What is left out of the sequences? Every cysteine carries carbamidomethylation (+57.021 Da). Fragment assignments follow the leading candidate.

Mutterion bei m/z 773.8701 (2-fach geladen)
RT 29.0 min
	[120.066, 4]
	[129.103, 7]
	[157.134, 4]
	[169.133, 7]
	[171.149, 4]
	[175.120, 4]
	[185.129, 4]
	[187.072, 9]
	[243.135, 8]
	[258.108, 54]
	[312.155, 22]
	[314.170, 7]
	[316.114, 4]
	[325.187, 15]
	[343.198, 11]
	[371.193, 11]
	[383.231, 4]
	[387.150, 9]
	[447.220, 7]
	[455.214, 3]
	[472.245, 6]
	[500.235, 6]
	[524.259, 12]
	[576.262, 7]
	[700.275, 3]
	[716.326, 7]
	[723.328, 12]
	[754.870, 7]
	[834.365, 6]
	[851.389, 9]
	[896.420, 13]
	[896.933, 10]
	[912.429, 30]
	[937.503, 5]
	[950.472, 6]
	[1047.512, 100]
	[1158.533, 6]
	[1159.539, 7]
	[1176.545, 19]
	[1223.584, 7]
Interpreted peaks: y4 (447.220), y5 +E (576.262), y6 +F (723.328), y7 +Q (851.389), y9 +PV (1047.512), y9^2 (524.259), y10 +E (1176.545), b2 +AD (187.072), b3 +A (258.108), b4 +L (371.193), b5 +E (500.235), y1-H2O (129.103), y7-NH3 (834.365), y10-H2O (1158.533), a4 (343.198), internal-AL-CO (157.134), internal-AL (185.129), internal-LE (243.135), internal-ALE (314.170), internal-PVQ (325.187), internal-PVQFED (716.326), y10-H2O 13C (1159.539)
Likeliest peptide: ADALEPVQFEDGQK (0.99)
Chemical formula: C67H103N17O25; Error: -3.5 ppm; Explained intensity: 69%; Source protein: cAMP-dependent protein kinase type I-alpha regulatory subunit (PRKAR1A, P10644); Species: Homo sapiens; Observed mass: 1545.726 Da; Order not fixed by the main ion series: A1-D2, P6-V7, D11-K14

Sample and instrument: The sample material stems from Homo sapiens. Sample details: run type: fraction series; strain: Hep3B; material: cells; health: hepatocellular carcinoma; method: Q Exactive, data-dependent LC-MS/MS; fraction: fraction 17. Fragmentation method: HCD.